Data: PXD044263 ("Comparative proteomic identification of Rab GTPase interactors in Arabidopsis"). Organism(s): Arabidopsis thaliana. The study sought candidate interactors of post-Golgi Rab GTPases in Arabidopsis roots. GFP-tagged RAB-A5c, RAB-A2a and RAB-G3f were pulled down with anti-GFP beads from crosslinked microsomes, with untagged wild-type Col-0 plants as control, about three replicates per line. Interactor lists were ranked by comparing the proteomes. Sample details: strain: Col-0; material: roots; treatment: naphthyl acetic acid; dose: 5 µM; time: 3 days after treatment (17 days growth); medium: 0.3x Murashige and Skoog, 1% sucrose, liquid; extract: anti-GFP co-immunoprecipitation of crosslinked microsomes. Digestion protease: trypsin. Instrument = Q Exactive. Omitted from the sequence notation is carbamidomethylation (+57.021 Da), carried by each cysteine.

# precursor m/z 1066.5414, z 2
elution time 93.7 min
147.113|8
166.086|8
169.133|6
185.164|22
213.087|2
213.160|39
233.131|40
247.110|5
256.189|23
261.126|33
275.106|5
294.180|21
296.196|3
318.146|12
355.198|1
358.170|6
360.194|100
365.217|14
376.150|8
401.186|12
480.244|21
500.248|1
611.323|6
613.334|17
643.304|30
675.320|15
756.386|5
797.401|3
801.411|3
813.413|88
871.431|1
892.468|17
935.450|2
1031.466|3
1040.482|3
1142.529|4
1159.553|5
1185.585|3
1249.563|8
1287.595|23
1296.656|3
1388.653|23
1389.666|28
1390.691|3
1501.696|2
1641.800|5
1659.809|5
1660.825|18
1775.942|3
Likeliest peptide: IVM(ox)IGTLTGAQW(diox)GLYDAFK
Certainty: probable
Also possible: none close
PTMs: oxidation on M3 and dioxidation on W12
Theoretical neutral mass: 2131.0660 Da
Precursor error: +1.1 ppm
Bonds covered: 14 of 18
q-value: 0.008
Protein: Mitochondrial phosphate carrier protein 3, mitochondrial (MPT3, Q9FMU6)
Position in protein: 333-351
Protein's organism: Arabidopsis thaliana
Neutral mass: 2131.068 Da
Marked peaks: 147.113 y1, 185.164 a2, 213.160 b2, 233.131 internal-M(ox)I-CO, 247.110 internal-VM(ox), 261.126 internal-M(ox)I, 294.180 y2, 296.196 b3-CH4SO, 318.146 internal-M(ox)IG, 358.170 internal-TGAQ, 360.194 b3, 365.217 y3, 480.244 y4, 613.334 b6-H2O, 643.304 y5, 756.386 y6, 813.413 y7, 1031.466 y8, 1142.529 y9-NH3, 1159.553 y9, 1287.595 y11, 1388.653 y12, 1389.666 y12 M+1, 1641.800 y15-H2O, 1659.809 y15